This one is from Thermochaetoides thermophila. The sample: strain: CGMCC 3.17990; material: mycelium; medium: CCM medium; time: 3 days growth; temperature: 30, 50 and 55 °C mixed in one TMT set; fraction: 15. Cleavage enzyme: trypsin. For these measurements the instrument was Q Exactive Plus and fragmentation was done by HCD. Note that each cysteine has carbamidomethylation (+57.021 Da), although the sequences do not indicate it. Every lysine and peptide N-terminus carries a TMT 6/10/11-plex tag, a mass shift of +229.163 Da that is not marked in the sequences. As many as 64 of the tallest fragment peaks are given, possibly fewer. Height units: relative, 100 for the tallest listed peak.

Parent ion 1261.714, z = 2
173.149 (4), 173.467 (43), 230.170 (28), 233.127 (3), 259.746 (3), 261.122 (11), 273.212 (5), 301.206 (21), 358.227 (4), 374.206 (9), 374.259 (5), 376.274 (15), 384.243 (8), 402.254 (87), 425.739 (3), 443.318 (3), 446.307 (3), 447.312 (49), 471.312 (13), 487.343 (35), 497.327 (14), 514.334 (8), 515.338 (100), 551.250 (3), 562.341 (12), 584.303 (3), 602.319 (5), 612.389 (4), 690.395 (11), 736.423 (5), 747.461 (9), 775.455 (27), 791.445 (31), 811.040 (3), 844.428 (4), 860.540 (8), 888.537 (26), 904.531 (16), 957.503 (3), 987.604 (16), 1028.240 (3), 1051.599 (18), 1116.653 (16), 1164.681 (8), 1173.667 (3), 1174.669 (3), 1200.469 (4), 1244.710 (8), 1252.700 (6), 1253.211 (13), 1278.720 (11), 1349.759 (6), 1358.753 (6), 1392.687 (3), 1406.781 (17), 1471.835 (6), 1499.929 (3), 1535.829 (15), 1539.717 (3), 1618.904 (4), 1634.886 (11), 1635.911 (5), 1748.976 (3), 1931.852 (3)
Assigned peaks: 376.274 [y1], 447.312 [y2], 562.341 [y3], 690.395 [y4], 791.445 [y5], 904.531 [y6], 1051.599 [y7], 1164.681 [y8], 1278.720 [y9], 1349.759 [y10], 1406.781 [y11], 1535.829 [y12], 1634.886 [y13], 301.206 [b1], 402.254 [b2], 515.338 [b3], 612.389 [b4], 775.455 [b5], 888.537 [b6], 987.604 [b7], 1116.653 [b8], 1173.667 [b9], 1244.710 [b10], 1358.753 [b11], 1471.835 [b12], 1618.904 [b13], 384.243 [b2-H2O], 497.327 [b3-H2O], 273.212 [a1], 374.259 [a2], 487.343 [a3], 747.461 [a5], 860.540 [a6], 1252.700 [precursor-H2O++], 1253.211 [precursor-NH3++], 233.127 [internal-PY-CO], 261.122 [internal-PY], 374.206 [internal-IPY], 602.319 [internal-PYIVE], 230.170 [intact tag], 1174.669 [b9 iso1]
Top candidate: ATIPYIVEGANLFITQDAK
Confidence in the match: secure
Competing matches: -
Modifications: only the fixed ones; Chemical formula: C111[13C]8H190N24[15N]2O33; Calculated mass: 2521.4198 Da; Intensity explained: 84%; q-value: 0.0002; Source protein: NAD-specific glutamate dehydrogenase (CTHT_0027020, G0S6V6); Position in protein: 897-915; Protein's organism: Chaetomium thermophilum; Precursor neutral mass: 2521.413 Da